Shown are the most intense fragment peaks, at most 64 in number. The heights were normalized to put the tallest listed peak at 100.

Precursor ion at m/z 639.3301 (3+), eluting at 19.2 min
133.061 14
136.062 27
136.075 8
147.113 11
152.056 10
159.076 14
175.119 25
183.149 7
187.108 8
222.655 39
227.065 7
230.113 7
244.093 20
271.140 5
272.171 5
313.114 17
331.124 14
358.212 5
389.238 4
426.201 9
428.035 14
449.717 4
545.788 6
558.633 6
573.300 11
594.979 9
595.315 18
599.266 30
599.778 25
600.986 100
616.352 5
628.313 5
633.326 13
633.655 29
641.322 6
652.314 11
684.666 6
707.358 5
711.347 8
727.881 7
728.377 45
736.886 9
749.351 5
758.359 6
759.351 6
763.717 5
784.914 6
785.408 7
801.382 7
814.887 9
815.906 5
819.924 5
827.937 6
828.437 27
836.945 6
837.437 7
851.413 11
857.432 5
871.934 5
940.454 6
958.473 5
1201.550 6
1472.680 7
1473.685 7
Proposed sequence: DQSIPRENFNVGDRIR (prob. 99%)
Mods: none
Formula: C80H130N28O27
Monoisotopic mass: 1914.9660 Da
Error: +1.3 ppm
Bonds covered: 11 of 15
Measured neutral mass: 1914.968 Da
Stretches of unproven order: P5-E7, F9-N10, G12-D13
Fragment annotation:
| m/z | ion |
|---|---|
| 175.12 | y(1) |
| 222.66 | y(3)++ |
| 616.35 | y(5) |
| 358.21 | y(6)++ |
| 545.79 | y(9)++ |
| 736.89 | y(12)++ |
| 836.95 | y(14)++ |
| 600.99 | y(15)+++ |
| 244.09 | b(2) |
| 331.12 | b(3) |
| 940.45 | b(8) |
| 1201.55 | b(10) |
| 1472.68 | b(13) |
| 814.89 | b(14)++ |
| 727.88 | y(12)-H2O++ |
| 728.38 | y(12)-NH3++ |
| 784.91 | y(13)-NH3++ |
| 827.94 | y(14)-H2O++ |
| 828.44 | y(14)-NH3++ |
| 227.07 | b(2)-NH3 |
| 313.11 | b(3)-H2O |
| 426.20 | b(4)-H2O |
| 633.33 | prec-H2O+++ |
| 633.66 | prec-NH3+++ |
| 271.14 | internal NVG |
| 758.36 | internal PRENFN |
| 1473.69 | b(13) isotope |

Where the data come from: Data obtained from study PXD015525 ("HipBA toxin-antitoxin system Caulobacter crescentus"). Sampled organism(s): Caulobacter vibrioides NA1000. Conditions of this sample: strain: NA1000; material: cells; genotype: wild type; time: exponential phase; medium: PYE; extract: SCX fraction, IMAC phosphopeptide enrichment. Protein cleavage by trypsin. Which instrument and fragmentation? Q Exactive and HCD.